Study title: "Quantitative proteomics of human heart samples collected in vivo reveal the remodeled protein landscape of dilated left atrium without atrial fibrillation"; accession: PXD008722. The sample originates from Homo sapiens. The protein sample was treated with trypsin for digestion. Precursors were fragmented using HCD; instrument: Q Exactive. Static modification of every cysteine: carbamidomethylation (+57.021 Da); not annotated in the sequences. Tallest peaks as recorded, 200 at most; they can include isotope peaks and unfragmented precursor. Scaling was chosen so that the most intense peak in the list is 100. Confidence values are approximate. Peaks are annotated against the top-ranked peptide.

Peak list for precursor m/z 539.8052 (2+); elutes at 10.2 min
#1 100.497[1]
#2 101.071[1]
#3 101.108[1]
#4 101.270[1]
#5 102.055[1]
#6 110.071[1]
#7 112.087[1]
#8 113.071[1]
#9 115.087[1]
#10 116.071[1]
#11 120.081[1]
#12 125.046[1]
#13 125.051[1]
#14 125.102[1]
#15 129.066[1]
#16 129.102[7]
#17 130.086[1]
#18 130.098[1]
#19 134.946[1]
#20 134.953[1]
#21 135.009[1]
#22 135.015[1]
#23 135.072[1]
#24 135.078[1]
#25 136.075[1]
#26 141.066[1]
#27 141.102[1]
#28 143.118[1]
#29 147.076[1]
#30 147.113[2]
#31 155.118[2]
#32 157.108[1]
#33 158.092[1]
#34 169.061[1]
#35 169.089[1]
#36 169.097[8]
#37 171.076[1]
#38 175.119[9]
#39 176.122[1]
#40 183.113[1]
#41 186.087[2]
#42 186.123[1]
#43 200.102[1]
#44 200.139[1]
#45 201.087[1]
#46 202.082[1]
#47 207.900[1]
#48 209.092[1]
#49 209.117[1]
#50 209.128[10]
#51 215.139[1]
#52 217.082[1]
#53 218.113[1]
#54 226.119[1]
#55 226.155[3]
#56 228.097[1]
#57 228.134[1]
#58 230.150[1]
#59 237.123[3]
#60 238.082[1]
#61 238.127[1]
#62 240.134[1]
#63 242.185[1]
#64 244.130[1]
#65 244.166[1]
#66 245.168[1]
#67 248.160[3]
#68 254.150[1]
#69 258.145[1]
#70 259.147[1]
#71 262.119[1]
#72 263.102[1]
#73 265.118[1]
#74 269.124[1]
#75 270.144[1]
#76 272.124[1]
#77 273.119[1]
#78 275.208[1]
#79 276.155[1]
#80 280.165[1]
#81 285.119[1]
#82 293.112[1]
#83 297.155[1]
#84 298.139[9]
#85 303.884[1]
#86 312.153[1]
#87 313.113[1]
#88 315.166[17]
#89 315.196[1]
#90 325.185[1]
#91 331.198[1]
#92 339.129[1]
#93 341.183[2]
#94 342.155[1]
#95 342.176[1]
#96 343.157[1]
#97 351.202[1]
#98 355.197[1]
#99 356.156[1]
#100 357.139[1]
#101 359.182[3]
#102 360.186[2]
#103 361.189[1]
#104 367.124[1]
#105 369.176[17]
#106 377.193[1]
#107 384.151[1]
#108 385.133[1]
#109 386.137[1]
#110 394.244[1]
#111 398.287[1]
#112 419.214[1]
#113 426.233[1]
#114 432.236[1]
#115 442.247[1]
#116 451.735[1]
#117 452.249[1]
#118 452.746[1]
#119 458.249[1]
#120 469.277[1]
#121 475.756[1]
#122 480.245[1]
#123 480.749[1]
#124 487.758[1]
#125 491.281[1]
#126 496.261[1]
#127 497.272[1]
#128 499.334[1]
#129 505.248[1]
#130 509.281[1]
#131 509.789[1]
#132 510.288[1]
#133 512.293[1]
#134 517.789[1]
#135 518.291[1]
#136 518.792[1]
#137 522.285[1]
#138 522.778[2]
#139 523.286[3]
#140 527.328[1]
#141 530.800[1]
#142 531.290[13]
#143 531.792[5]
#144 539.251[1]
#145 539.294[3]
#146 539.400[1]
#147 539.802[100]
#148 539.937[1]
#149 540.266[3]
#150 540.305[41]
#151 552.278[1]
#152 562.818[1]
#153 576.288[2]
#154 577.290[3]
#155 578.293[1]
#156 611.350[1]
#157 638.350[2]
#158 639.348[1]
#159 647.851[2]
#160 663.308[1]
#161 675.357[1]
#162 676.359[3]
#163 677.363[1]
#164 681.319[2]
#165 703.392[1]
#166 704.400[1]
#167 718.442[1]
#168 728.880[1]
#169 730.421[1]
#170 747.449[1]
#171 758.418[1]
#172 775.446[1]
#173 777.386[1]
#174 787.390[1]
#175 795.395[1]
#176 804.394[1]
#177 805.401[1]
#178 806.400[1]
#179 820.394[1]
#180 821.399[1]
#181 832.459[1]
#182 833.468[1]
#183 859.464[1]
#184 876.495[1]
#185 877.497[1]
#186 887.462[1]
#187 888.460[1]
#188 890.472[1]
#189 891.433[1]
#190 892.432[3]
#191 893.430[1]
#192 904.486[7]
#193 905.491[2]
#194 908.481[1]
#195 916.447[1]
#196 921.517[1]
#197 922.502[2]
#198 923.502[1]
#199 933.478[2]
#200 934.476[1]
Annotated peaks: 101.11 [a1], 102.06 [imm E], 112.09 [imm R-NH3], 120.08 [imm F], 157.11 [y1-H2O], 158.09 [y1-NH3], 175.12 [y1], 176.12 [y1 isotope], 242.19 [b2], 398.29 [b3], 419.21 [y6 2+], 475.76 [y7 2+], 499.33 [a4], 527.33 [b4], 530.80 [precursor-H2O 2+], 531.29 [precursor-NH3 2+], 531.79 [precursor-NH3 2+ isotope], 539.80 [precursor 2+], 540.31 [precursor 2+ isotope], 552.28 [y4], 611.35 [b5-NH3], 663.31 [y5-H2O], 681.32 [y5], 747.45 [a6], 758.42 [b6-NH3], 775.45 [b6], 820.39 [y6-NH3], 821.40 [y6-NH3 isotope], 876.50 [a7], 877.50 [a7 isotope], 887.46 [b7-NH3], 888.46 [b7-NH3 isotope], 904.49 [b7], 905.49 [b7 isotope], 933.48 [y7-NH3], 934.48 [y7-NH3 isotope]
Top candidate: KLRETFER
Match confidence: 99%
PTMs: none
Monoisotopic mass: 1077.5931 Da
Error: +2.6 ppm
Bonds covered: 6 of 7
From protein: WW domain-binding protein 11 (WBP11, Q9Y2W2)
Taxon: Homo sapiens
Observed mass: 1077.596 Da
Residues whose order the peaks leave open: T5-F6